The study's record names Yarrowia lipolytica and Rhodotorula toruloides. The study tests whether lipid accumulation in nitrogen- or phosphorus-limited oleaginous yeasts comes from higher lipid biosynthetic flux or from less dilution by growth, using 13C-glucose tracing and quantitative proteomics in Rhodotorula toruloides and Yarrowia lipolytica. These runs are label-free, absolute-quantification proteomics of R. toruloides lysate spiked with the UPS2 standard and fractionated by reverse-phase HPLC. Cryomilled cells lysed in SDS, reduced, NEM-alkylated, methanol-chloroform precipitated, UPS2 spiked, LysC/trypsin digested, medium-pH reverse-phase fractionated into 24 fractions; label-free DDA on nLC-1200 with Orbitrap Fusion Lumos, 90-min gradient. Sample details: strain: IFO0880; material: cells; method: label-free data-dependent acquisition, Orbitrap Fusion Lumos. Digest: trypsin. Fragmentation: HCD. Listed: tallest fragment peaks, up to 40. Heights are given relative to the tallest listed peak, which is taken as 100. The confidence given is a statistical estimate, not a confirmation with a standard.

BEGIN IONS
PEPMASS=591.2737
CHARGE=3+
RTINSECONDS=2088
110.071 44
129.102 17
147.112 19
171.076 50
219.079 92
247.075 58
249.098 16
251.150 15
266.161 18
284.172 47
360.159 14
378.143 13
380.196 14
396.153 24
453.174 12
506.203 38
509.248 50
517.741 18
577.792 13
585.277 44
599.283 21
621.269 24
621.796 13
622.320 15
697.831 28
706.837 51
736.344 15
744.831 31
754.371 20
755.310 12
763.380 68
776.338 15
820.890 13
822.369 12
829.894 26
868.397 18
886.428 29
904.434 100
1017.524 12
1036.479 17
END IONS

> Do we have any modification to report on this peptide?
No, none.

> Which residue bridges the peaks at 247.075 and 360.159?
It works out to 113.084, which fits leucine or isoleucine (L/I) (residue mass 113.084).

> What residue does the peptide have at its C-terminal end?
Lysine, K.

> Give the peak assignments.
904.434 is y8, 219.079 is a2, 763.380 is y13++, 247.075 is b2, 706.837 is y12++, 284.172 is y2, 585.277 is prec-H2O+++, 110.071 is imm(H), 744.831 is b13++, 886.428 is y8-H2O, 697.831 is y12-H2O++, 621.269 is internal-PAHAED, 396.153 is internal-EEH, 599.283 is y5, 754.371 is y13-H2O++, 147.112 is y1, 868.397 is b7, 266.161 is y2-H2O, 129.102 is y1-H2O, 1036.479 is b9, 736.344 is y6, 251.150 is internal-HL, 360.159 is b3, 380.196 is internal-EHL, 577.792 is y10++, 378.143 is internal-EEH-H2O, 755.310 is b6, 453.174 is internal-HAED, 1017.524 is y9

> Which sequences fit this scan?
{"DMIEEHLPAHAEDHK": "high, 99%"}

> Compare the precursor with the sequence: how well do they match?
The m/z calculates to 591.2738, so the error is -0.1 ppm.

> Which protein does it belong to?
NADH-cytochrome b5 reductase (FGENESH: predicted gene_3.399, A0A0K3CBS1, Rhodotorula toruloides), residues 255 to 269; number of other genes with the same peptide: 2.

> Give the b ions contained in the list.
b2, b3, b6, b7, b9 and b13.

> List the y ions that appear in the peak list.
y1, y2, y5, y6, y8, y9, y10, y12 and y13.